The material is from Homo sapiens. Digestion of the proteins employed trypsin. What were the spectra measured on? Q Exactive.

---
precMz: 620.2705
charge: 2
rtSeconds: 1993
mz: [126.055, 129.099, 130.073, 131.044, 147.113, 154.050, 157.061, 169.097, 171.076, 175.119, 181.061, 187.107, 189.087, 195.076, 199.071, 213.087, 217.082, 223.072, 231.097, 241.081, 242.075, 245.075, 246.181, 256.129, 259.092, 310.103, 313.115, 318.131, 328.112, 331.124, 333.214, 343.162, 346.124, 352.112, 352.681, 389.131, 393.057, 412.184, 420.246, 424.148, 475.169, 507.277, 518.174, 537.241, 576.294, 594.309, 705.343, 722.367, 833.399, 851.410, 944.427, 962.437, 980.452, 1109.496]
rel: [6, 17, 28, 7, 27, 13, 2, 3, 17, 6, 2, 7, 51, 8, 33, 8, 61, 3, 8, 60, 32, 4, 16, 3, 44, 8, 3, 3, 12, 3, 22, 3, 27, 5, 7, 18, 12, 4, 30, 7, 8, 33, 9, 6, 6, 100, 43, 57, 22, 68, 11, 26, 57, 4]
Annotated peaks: 147.113 is y1 +K | 246.181 is y2 +V | 333.214 is y3 +S | 420.246 is y4 +S | 507.277 is y5 +S | 594.309 is y6 +S | 722.367 is y7 +Q | 851.410 is y8 +E | 980.452 is y9 +E | 1109.496 is y10 +E | 131.044 is b1 +[Carbamyl]-S | 389.131 is b3 +EE | 518.174 is b4 +E | 576.294 is y6-H2O | 705.343 is y7-NH3 | 352.681 is y7-H2O²⁺ | 833.399 is y8-H2O | 962.437 is y9-H2O | 242.075 is b2-H2O | 169.097 is internal SV-H2O | 187.107 is internal SV | 231.097 is internal EE-CO | 241.081 is internal EE-H2O | 259.092 is internal EE
Possible peptides:
1. [Carbamyl]-SEEEQSSSSVK (confidence 90%)
Modifications: carbamylation on the N-terminus; Molecular formula: C47H78N14O25; Precursor error: +0.2 ppm; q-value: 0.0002; Species: Homo sapiens; Measured neutral mass: 1238.526 Da